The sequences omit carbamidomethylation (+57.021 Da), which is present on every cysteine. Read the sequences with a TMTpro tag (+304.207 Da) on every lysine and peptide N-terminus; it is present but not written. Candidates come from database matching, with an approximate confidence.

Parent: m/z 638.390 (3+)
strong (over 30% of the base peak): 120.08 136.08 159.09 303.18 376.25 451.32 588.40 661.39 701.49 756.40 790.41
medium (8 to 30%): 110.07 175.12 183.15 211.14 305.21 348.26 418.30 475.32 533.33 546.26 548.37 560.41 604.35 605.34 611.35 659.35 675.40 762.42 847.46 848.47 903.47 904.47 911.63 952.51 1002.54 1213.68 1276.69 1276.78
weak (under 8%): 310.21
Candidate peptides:
#1 LGIIPLVFPLGADQR (prob. 99%)
Modifications: only the fixed ones
Molecular formula: C84[13C]7H150N20[15N]2O22
Calculated mass: 1912.1471 Da
Explained intensity: 51%
Backbone bonds with an ion: 11 of 14
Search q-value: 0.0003
Protein match: Schlafen family member 5 (Slfn5, A0A096MK60)
Residues: 539-553
Taxon: Rattus norvegicus
Neutral mass: 1912.148 Da
Residues the ladder does not order: P5-L6, G11-D13
Identified fragments: 120.08 (immonium F); 175.12 (y1); 183.15 (internal IP-CO); 211.14 (internal IP); 303.18 (y2); 305.21 (tag ion); 310.21 (internal PLV); 418.30 (b1); 475.32 (b2); 546.26 (y5); 560.41 (a3); 588.40 (b3); 659.35 (y6); 701.49 (b4); 756.40 (y7); 903.47 (y8); 911.63 (b6); 1002.54 (y9)

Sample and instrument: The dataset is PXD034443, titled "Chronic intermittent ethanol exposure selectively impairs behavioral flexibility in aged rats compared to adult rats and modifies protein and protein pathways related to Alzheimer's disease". The sample was taken from Rattus norvegicus. Sample conditions: material: hippocampus; time: aged (70 weeks old at start); tmt mix: ethanol gavage and water gavage rats; fraction: 17. Proteolysis was carried out with trypsin. Instrument used: Q Exactive HF.